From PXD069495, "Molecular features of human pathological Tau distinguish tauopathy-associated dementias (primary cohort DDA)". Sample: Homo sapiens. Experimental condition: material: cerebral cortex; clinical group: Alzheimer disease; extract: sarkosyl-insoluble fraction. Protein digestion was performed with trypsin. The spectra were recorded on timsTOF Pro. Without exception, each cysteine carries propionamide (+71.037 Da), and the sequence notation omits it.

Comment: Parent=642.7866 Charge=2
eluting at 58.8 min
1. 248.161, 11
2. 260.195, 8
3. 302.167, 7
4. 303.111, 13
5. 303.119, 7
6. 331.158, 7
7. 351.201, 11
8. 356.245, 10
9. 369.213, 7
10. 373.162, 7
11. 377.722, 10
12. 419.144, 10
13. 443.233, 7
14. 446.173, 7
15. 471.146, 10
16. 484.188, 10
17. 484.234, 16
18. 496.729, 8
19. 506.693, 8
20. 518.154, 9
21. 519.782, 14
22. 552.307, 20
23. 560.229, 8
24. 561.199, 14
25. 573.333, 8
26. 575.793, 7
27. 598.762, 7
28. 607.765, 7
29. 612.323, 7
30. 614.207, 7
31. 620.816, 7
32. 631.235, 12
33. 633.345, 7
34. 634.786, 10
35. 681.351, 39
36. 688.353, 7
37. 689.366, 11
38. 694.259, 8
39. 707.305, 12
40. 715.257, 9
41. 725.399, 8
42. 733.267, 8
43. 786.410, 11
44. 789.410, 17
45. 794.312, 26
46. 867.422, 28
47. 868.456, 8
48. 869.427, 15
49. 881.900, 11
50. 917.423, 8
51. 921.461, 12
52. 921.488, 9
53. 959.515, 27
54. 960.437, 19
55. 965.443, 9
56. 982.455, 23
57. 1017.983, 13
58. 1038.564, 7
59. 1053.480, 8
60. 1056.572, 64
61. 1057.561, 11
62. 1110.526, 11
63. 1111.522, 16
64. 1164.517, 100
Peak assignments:
  260.195 y2+ +IK
  552.307 y4+ +EY
  681.351 y5+ +E
  867.422 y6+ +W
  982.455 y7+ +D
  1053.480 y8+ +A
  1110.526 y9+ +G
  303.111 b3+ +CGA
  733.267 b6+ +DWE
  965.443 y7-NH3+
  715.257 b6-H2O+
Candidates, best first:
- CGADWEEYIK | high
Modified residues: only the fixed ones | Share of listed intensity explained: 20% | Backbone bonds with an ion: 7 of 9 | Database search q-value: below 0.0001 | Species: Homo sapiens | Neutral mass: 1283.559 Da | Stretches of unproven order: E7-Y8, I9-K10